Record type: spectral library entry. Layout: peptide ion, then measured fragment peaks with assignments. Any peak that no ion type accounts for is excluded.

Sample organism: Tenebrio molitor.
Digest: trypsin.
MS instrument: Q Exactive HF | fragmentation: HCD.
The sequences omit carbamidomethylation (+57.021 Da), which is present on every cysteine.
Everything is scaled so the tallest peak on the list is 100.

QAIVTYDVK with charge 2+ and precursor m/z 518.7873
129.102: I = 100 y1-H2O+
130.086: I = 51 y1-NH3+
136.076: I = 45 imm. Y
147.113: I = 88 y1+
172.108: I = 25 a2+
182.092: I = 42 b2-H2O+
183.077: I = 10 b2-NH3+
200.103: I = 24 b2+
228.171: I = 9 y2-H2O+
246.181: I = 76 y2+
295.176: I = 24 b3-H2O+
296.159: I = 16 b3-NH3+
313.188: I = 14 b3+
361.209: I = 19 y3+
380.145: I = 38 int. TYD
394.246: I = 13 b4-H2O+
479.214: I = 19 int. VTYD
509.783: I = 22 prec-H2O++
524.275: I = 18 y4+
625.320: I = 72 y5+
658.359: I = 6 b6-H2O+
724.388: I = 47 y6+
773.384: I = 50 b7-H2O+
837.472: I = 22 y7+
ID confidence: high

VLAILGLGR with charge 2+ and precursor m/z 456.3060
112.087: I = 3 imm. R-NH3
143.118: I = 4 int. LG-CO
157.109: I = 2 y1-H2O+
157.134: I = 12 int. LA-CO
158.093: I = 7 y1-NH3+
171.112: I = 2 int. LG
175.119: I = 34 y1+
185.128: I = 9 int. LA
185.165: I = 64 a2+
199.181: I = 70 int. IL-CO
213.160: I = 45 b2+
215.114: I = 5 y2-NH3+
227.176: I = 16 int. IL
232.140: I = 4 y2+
284.197: I = 28 b3+
298.213: I = 6 int. LAI
328.198: I = 2 y3-NH3+
345.226: I = 4 y3+
355.236: I = 4 int. AILG
369.286: I = 4 a4+
385.219: I = 3 y4-NH3+
397.284: I = 4 b4+
402.246: I = 38 y4+
498.306: I = 3 y5-NH3+
515.331: I = 46 y5+
628.415: I = 29 y6+
699.452: I = 100 y7+
812.537: I = 11 y8+
ID confidence: high